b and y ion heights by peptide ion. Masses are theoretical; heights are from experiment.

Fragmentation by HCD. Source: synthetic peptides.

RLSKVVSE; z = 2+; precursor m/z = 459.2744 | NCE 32
148.060 30 y1
235.092 100 y2
270.192 5 b2
292.698 15 b5^2
342.232 33 b6^2
357.224 4 b3
385.748 10 b7^2
485.319 45 b4
584.388 64 b5
683.456 65 b6

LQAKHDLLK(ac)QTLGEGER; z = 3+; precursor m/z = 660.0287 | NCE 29
175.119 12 y1
242.150 33 b2
313.187 5 b3
347.188 7 b6^2
361.183 18 y3
403.730 17 b7^2
460.272 11 b8^2
490.226 15 y4
530.275 21 y9^2
545.324 54 b9^2
547.247 100 y5
609.354 29 b10^2
659.878 72 b11^2
693.368 13 b6
716.420 15 b12^2
761.379 96 y7
769.402 6 y13^2
806.452 22 b7
833.450 12 y14^2
868.968 38 y15^2
889.437 97 y8
919.536 36 b8
1059.543 38 y9
1089.641 18 b9
1172.627 12 y10

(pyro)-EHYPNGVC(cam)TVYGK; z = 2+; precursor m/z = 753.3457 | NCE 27
147.113 6 y1
204.134 13 y2
249.098 98 b2
367.198 22 y3
412.162 70 b3
466.266 3 y4
499.242 6 y9^2
547.769 10 y10^2
567.314 5 y5
623.257 3 b5
629.300 17 y11^2
680.279 3 b6
727.344 13 y6
779.347 7 b7
883.434 9 y8
997.477 8 y9
1040.425 3 b9
1094.530 100 y10
1139.494 6 b10
1257.593 10 y11
1302.557 4 b11
1359.579 3 b12

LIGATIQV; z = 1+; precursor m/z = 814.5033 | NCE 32
227.175 74 b2
246.145 89 y2
284.197 54 b3
355.234 41 b4
359.229 20 y3
456.282 100 b5
569.366 24 b6
697.424 17 b7

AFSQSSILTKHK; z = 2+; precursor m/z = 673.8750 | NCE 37
147.113 37 y1
219.113 85 b2
284.172 100 y2
306.145 14 b3
412.267 25 y3
513.314 48 y4
564.822 12 y10^2
626.398 47 y5
739.482 17 y6
826.515 39 y7
913.547 68 y8
1041.605 6 y9
1128.637 33 y10

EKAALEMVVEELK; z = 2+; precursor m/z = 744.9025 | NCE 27
147.113 12 y1
258.145 19 b2
260.197 19 y2
329.182 35 b3
389.239 9 y3
400.219 17 b4
513.303 12 b5
518.282 18 y4
615.308 6 b11^2
617.350 22 y5
642.346 8 b6
680.381 29 y12^2
716.419 19 y6
773.386 5 b7
847.459 40 y7
872.455 6 b8
971.523 6 b9
976.502 72 y8
1089.586 58 y9
1100.566 5 b10
1160.623 55 y10
1229.608 13 b11
1231.660 100 y11
1342.692 6 b12

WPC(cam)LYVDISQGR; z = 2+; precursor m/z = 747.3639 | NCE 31
175.119 5 y1
232.140 5 y2
284.139 10 b2
360.199 5 y3
444.170 17 b3
447.231 20 y4
557.254 9 b4
560.315 44 y5
605.798 2 y10^2
654.324 68 y11^2
675.342 51 y6
720.317 2 b5
774.410 58 y7
819.386 2 b6
934.413 3 b7
937.474 100 y8
1050.558 63 y9
1210.589 60 y10
1307.641 42 y11

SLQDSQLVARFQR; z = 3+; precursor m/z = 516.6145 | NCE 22
201.123 14 b2
329.182 3 b3
339.196 1 y5^2
388.730 2 y6^2
445.272 2 y7^2
450.246 10 y3
509.301 2 y8^2
552.817 9 y9^2
610.331 38 y10^2
674.360 100 y11^2